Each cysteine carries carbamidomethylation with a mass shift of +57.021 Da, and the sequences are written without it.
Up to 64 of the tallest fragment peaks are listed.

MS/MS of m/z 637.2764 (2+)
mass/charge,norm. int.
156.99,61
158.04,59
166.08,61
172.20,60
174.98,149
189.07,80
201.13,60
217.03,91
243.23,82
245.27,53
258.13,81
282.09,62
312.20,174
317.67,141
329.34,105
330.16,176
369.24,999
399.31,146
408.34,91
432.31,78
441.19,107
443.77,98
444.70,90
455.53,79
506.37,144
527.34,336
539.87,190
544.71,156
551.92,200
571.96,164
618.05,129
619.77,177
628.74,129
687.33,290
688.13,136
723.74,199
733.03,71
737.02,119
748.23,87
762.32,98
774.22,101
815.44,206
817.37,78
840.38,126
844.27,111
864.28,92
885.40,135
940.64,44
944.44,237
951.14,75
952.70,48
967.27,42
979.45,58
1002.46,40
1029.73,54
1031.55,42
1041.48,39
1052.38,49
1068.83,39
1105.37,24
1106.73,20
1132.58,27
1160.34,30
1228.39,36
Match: (+42.01)-ASEEQCSAPPR
Certainty: 0.99
Molecular formula: C50H80N16O21S | Monoisotopic mass: 1272.5405 Da | Precursor mass error: -1.7 ppm | Cleavages seen: 7 of 10 | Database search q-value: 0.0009 | Protein match: Dolichyldiphosphatase (dolpp1, Q5XJT5) | Location: 2-12 | Stretches of unproven order: A1-S2, S7-A8, P10-R11
Ions assigned: 369.24 = y(3) | 527.34 = y(5) | 687.33 = y(6) | 944.44 = y(8) | 815.44 = y(7) | 330.16 = b(3) | 312.20 = b(3)-18 | 571.96 = y(10)-18^2 | 399.31 = y(7)-18^2 | 688.13 = y(6) M+1 | 441.19 = b(4)-18 | 408.34 = y(7)^2 | 817.37 = b(7)-17 | 201.13 = b(2) | 1002.46 = b(9)

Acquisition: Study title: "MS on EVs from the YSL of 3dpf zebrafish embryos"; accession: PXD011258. Sample species: Danio rerio. The sample: material: extracellular vesicles. Protease for the digest: trypsin. The peptide ions were fragmented by HCD; the mass spectrometer was LTQ Orbitrap. MS2 resolution: low (0.5 m/z tolerance).